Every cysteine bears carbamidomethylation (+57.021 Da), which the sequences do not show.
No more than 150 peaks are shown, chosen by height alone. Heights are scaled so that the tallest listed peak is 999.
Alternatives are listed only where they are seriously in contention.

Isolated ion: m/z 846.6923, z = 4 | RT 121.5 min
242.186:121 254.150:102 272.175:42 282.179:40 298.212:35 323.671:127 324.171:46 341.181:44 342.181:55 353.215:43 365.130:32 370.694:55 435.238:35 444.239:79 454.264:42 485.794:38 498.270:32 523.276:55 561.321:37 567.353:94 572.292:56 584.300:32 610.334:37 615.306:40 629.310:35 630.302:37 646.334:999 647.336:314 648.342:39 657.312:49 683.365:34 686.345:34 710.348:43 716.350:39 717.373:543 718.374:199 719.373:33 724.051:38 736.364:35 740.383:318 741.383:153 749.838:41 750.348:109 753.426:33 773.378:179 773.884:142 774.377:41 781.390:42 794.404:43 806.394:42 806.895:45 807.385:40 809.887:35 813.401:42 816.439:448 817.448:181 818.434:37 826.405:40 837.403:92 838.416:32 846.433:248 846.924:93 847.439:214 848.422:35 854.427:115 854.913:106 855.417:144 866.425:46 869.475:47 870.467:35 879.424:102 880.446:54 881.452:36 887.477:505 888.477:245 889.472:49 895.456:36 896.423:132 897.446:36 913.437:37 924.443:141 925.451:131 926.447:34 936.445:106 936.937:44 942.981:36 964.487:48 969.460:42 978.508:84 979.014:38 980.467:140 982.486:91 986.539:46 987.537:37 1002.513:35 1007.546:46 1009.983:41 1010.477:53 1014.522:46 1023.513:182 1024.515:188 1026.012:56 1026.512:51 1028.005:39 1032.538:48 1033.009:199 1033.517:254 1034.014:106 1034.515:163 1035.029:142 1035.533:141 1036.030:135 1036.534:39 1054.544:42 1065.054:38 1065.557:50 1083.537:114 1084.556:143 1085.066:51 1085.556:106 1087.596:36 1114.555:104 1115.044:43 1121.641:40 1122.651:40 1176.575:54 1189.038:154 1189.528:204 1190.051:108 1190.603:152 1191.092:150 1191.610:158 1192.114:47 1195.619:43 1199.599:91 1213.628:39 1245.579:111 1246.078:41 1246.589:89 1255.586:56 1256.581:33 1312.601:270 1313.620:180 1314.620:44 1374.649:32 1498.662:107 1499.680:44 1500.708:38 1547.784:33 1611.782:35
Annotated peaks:
b2: 242.186
y5++: 323.671
y5++ isotope: 324.171
internal PPF: 342.181
internal FGC: 365.130
y8-H2O++: 435.238
y8++: 444.239
b11++: 561.321
internal PTTVAN: 584.300
y5-NH3: 629.310
y5: 646.334
y5 isotope: 647.336
y5 2nd isotope: 648.342
y6: 717.373
y6 isotope: 718.374
y6 2nd isotope: 719.373
y7: 816.439
y7 isotope: 817.448
y8-H2O: 869.475
y8: 887.477
y8 isotope: 888.477
y9: 986.539
y9 isotope: 987.537
b20-H2O++: 1026.012
b20-H2O++ isotope: 1026.512
b21++: 1084.556
b21++ isotope: 1085.066
y10: 1087.596
b11: 1121.641
b11 isotope: 1122.651
b23-H2O++: 1190.603
b23++: 1199.599
Candidates:
1) LKPPFPADVGVFGCPTTVANVETVAVAPTICR | 0.90
Mods: only the fixed ones; Elemental formula: C152H243N39O44S2; Calculated monoisotopic mass: 3382.7418 Da; Error: -0.5 ppm; Protein match: NADH dehydrogenase [ubiquinone] flavoprotein 1, mitochondrial (NEMVEDRAFT_v1g181539, A7RST7); Protein positions: 236-267; Species: Nematostella vectensis; Residues whose order the peaks leave open: L1-K2, P3-V11, F12-V21, P28-R32

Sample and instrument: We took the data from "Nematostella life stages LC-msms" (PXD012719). Species: Nematostella vectensis. Proteolytic enzyme: trypsin. Setup: Q Exactive, HCD.